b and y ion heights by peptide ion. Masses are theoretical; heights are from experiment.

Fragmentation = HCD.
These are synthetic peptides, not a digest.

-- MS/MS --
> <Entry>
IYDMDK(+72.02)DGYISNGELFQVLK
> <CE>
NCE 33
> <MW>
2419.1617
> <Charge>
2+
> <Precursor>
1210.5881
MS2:
147.113; 30 <y1> | 260.197; 34 <y2> | 277.155; 25 <b2> | 359.265; 26 <y3> | 392.182; 100 <b3> | 487.324; 40 <y4> | 634.392; 41 <y5> | 747.476; 30 <y6> | 933.540; 26 <y8> | 1047.583; 20 <y9>
1134.615; 79 <y10> | 1173.477; 11 <b9> | 1247.699; 41 <y11> | 1410.763; 9 <y12> | 1467.784; 30 <y13> | 1582.811; 20 <y14>

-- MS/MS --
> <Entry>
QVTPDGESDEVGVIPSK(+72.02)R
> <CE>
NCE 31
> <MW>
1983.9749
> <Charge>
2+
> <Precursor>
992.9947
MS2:
175.119; 14 <y1> | 228.134; 32 <b2> | 329.182; 21 <b3> | 375.235; 2 <y2> | 426.235; 1 <b4> | 462.267; 6 <y3> | 541.262; 3 <b5> | 559.320; 100 <y4> | 586.320; 2 <y10(2+)> | 598.283; 3 <b6>
672.404; 31 <y5> | 771.472; 5 <y6> | 828.494; 38 <y7> | 828.907; 7 <y15(2+)> | 879.431; 15 <y16(2+)> | 927.562; 13 <y8> | 929.385; 1 <b9> | 1056.605; 8 <y9> | 1171.632; 11 <y10> | 1258.664; 11 <y11>
1313.586; 2 <b13> | 1387.706; 3 <y12> | 1444.728; 9 <y13> | 1559.755; 4 <y14> | 1656.807; 20 <y15> | 1757.855; 3 <y16>

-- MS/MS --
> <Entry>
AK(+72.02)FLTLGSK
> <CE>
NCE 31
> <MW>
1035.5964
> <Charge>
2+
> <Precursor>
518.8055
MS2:
147.113; 47 <y1> | 234.145; 7 <y2> | 272.160; 71 <b2> | 291.166; 26 <y3> | 317.184; 1 <b5(2+)> | 404.250; 21 <y4> | 419.229; 17 <b3> | 483.287; 15 <y8(2+)> | 505.298; 28 <y5> | 618.382; 32 <y6>
633.361; 1 <b5> | 765.451; 100 <y7> | 803.466; 1 <b7> | 890.498; 1 <b8> | 965.567; 4 <y8>

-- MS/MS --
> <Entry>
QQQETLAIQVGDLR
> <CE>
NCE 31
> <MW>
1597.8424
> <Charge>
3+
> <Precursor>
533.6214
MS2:
175.119; 66 <y1> | 257.124; 9 <b2> | 288.203; 100 <y2> | 344.193; 1 <y6(2+)> | 400.735; 1 <y7(2+)> | 460.251; 35 <y4> | 514.226; 6 <b4> | 543.319; 2 <y10(2+)> | 559.320; 46 <y5> | 615.273; 15 <b5>
671.870; 1 <y12(2+)> | 687.378; 51 <y6> | 728.357; 19 <b6> | 735.899; 15 <y13(2+)> | 799.394; 29 <b7> | 800.462; 13 <y7> | 871.500; 8 <y8> | 912.479; 4 <b8> | 984.584; 1 <y9>

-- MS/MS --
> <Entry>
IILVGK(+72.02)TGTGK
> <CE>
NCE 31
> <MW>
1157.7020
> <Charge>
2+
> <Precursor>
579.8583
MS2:
147.113; 77 <y1> | 204.134; 2 <y2> | 227.175; 100 <b2> | 305.182; 5 <y3> | 332.187; 1 <y6(2+)> | 340.259; 27 <b3> | 362.203; 12 <y4> | 410.232; 4 <y8(2+)> | 439.328; 1 <b4> | 463.251; 19 <y5>
466.774; 3 <y9(2+)> | 478.295; 1 <b9(2+)> | 496.349; 1 <b5> | 663.367; 5 <y6> | 720.389; 76 <y7> | 819.457; 69 <y8> | 932.541; 66 <y9> | 1045.625; 9 <y10>

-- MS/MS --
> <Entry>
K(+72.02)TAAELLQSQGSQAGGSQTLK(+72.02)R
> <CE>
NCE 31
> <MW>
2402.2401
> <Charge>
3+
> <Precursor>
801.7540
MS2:
175.119; 43 <y1> | 302.171; 16 <b2> | 373.208; 11 <b3> | 375.235; 17 <y2> | 400.232; 15 <b7(2+)> | 402.732; 5 <y6(2+)> | 444.245; 14 <b4> | 488.319; 14 <y3> | 495.272; 1 <y9(2+)> | 507.777; 3 <b9(2+)>
573.288; 12 <b5> | 589.367; 18 <y4> | 600.317; 14 <b11(2+)> | 631.328; 1 <y12(2+)> | 686.372; 33 <b6> | 695.358; 3 <y13(2+)> | 717.425; 18 <y5> | 738.874; 1 <y14(2+)> | 743.381; 6 <b14(2+)> | 799.456; 13 <b7>
802.903; 3 <y15(2+)> | 804.457; 11 <y6> | 861.479; 20 <y7> | 918.500; 100 <y8> | 927.515; 13 <b8> | 989.537; 50 <y9> | 1014.547; 5 <b9> | 1051.545; 1 <y20(2+)> | 1117.596; 16 <y10> | 1142.605; 6 <b10>
1199.627; 1 <b11> | 1204.628; 7 <y11> | 1261.650; 30 <y12> | 1286.659; 1 <b12> | 1389.708; 3 <y13> | 1414.717; 1 <b13> | 1476.740; 4 <y14>

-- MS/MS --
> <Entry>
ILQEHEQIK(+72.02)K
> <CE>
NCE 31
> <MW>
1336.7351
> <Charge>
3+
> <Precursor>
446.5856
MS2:
147.113; 26 <y1> | 227.175; 14 <b2> | 230.660; 1 <y3(2+)> | 311.171; 1 <b5(2+)> | 347.229; 24 <y2> | 355.234; 1 <b3> | 359.211; 1 <y5(2+)> | 427.740; 24 <y6(2+)> | 439.722; 1 <b7(2+)> | 460.313; 11 <y3>
484.277; 1 <b4> | 492.261; 10 <y7(2+)> | 496.264; 1 <b8(2+)> | 556.291; 29 <y8(2+)> | 588.372; 7 <y4> | 596.322; 2 <b9(2+)> | 612.833; 100 <y9(2+)> | 621.336; 1 <b5> | 717.414; 16 <y5> | 750.378; 1 <b6>
854.473; 13 <y6> | 878.437; 6 <b7> | 983.516; 12 <y7> | 991.521; 1 <b8> | 1111.574; 1 <y8>

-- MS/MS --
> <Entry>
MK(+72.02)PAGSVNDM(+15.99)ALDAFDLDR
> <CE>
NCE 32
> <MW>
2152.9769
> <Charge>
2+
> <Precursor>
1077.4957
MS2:
175.119; 55 <y1> | 290.146; 7 <y2> | 332.164; 100 <b2> | 403.230; 30 <y3> | 429.217; 12 <b3> | 500.254; 9 <b4> | 518.257; 21 <y4> | 518.259; 21 <y9(2+)> | 557.275; 19 <b5> | 644.307; 14 <b6>
652.305; 2 <b12(2+)> | 665.325; 10 <y5> | 736.362; 31 <y6> | 743.376; 10 <b7> | 745.337; 5 <b14(2+)> | 755.846; 2 <y13(2+)> | 827.872; 9 <y15(2+)> | 851.389; 30 <y7> | 857.419; 3 <b8> | 863.391; 2 <y16(2+)>
911.917; 61 <y17(2+)> | 932.926; 1 <b17(2+)> | 964.473; 10 <y8> | 972.445; 7 <b9> | 1035.510; 32 <y9> | 1182.546; 8 <y10> | 1297.573; 2 <y11> | 1411.616; 25 <y12> | 1418.629; 1 <b13> | 1597.716; 2 <y14>
1654.738; 6 <y15> | 1725.775; 1 <y16> | 1822.828; 7 <y17>

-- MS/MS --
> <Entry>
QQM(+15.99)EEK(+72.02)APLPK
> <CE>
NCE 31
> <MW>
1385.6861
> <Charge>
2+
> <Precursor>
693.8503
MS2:
147.113; 31 <y1> | 244.166; 100 <y2> | 257.124; 18 <b2> | 357.250; 7 <y3> | 454.302; 35 <y4> | 492.274; 4 <y8(2+)> | 515.729; 1 <b8(2+)> | 525.340; 16 <y5> | 565.792; 1 <y9(2+)> | 629.821; 1 <y10(2+)>
662.245; 1 <b5> | 725.456; 12 <y6> | 854.498; 13 <y7> | 933.398; 1 <b7> | 983.541; 11 <y8> | 1130.576; 15 <y9>

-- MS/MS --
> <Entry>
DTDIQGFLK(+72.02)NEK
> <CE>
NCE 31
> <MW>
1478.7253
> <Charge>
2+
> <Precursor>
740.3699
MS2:
147.113; 11 <y1> | 217.082; 25 <b2> | 276.155; 6 <y2> | 332.109; 100 <b3> | 390.198; 29 <y3> | 425.737; 1 <y6(2+)> | 445.193; 11 <b4> | 454.248; 2 <y7(2+)> | 573.251; 2 <b5> | 574.819; 1 <y9(2+)>
590.314; 28 <y4> | 630.273; 4 <b6> | 632.333; 1 <y10(2+)> | 703.398; 16 <y5> | 777.341; 3 <b7> | 850.467; 9 <y6> | 890.425; 4 <b8> | 907.488; 73 <y7> | 1035.547; 25 <y8> | 1090.542; 1 <b9>
1148.631; 5 <y9> | 1204.584; 1 <b10> | 1263.658; 6 <y10> | 1333.627; 1 <b11>